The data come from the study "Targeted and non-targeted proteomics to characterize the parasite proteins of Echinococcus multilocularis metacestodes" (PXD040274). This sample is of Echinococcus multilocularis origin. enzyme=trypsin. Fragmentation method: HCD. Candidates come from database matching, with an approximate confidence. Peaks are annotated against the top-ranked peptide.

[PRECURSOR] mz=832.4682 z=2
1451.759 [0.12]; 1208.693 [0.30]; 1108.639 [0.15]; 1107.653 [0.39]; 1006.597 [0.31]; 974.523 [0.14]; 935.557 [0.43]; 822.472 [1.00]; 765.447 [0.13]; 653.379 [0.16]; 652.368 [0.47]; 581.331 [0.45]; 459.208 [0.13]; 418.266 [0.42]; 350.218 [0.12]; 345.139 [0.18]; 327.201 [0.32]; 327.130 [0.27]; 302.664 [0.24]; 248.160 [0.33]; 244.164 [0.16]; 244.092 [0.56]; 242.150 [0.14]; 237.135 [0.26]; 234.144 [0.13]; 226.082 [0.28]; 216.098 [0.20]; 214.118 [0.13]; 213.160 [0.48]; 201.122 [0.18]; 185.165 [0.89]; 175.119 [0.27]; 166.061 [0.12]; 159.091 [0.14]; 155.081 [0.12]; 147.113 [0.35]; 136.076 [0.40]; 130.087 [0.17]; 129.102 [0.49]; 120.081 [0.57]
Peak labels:
822.472	y8
185.165	a2
244.092	internal NE
129.102	y1-H2O
213.160	b2
652.368	y6
581.331	y5
935.557	y9
418.266	y4
136.076	immonium Y
1107.653	y11
147.113	y1
248.160	y2
327.201	b3
1006.597	y10
1208.693	y12
226.082	internal NE-H2O
327.130	internal NET-H2O
216.098	internal NE-CO
345.139	internal NET
130.087	y1-NH3
242.150	internal AIG
214.118	internal VN
765.447	y7
1451.759	y14
Peptide call: LVNETTAIGIAYGLTK, probability 99%
Modified residues: none; Calculated monoisotopic mass: 1662.9192 Da; Matched intensity: 76%; Precursor neutral mass: 1662.922 Da; Residues the ladder does not order: L1-V2, G13-L14